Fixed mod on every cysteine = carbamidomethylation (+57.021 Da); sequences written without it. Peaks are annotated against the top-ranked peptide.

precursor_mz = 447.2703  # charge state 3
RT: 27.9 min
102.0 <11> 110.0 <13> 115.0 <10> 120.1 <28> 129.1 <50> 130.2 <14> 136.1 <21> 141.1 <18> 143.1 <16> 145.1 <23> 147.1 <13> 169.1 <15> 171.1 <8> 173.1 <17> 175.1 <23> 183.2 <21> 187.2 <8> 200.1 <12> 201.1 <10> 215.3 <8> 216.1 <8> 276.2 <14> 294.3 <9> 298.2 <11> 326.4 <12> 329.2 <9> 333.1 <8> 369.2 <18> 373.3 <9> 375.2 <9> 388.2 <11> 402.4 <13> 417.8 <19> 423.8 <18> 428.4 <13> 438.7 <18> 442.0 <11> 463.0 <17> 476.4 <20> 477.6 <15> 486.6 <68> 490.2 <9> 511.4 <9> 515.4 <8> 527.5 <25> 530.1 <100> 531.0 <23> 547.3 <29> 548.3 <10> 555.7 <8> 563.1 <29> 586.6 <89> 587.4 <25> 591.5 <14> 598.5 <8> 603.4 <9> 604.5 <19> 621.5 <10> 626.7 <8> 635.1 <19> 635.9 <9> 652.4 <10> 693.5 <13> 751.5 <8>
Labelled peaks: 175.1 y1 +R; 388.2 y6++; 530.1 y9++ +SPV; 586.6 y10++ +L; 635.1 y11++ +P; 169.1 b2 +AP; 141.1 a2; 369.2 y3 or b4; 486.6 y8++ or b9++; 110.0 immonium H
Peptide: APLSPVHIRPPR
Probability correct: 0.99
Modifications: none; Mass error: +0.5 ppm; Backbone bonds with an ion: 5 of 11; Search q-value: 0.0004; From protein: Alveolin domain containing intermediate filament IMC15 (ALV5, A0A125YIK3); Residues: 638-649; Protein's organism: Toxoplasma gondii; Neutral mass: 1338.789 Da; Order taken from the database: S4-V6, H7-P11

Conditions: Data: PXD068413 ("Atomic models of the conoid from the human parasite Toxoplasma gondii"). Sample origin: Toxoplasma gondii. Digested with trypsin. Instrument used: Orbitrap Eclipse. Fragment masses are of low resolution, good to about 0.5 m/z.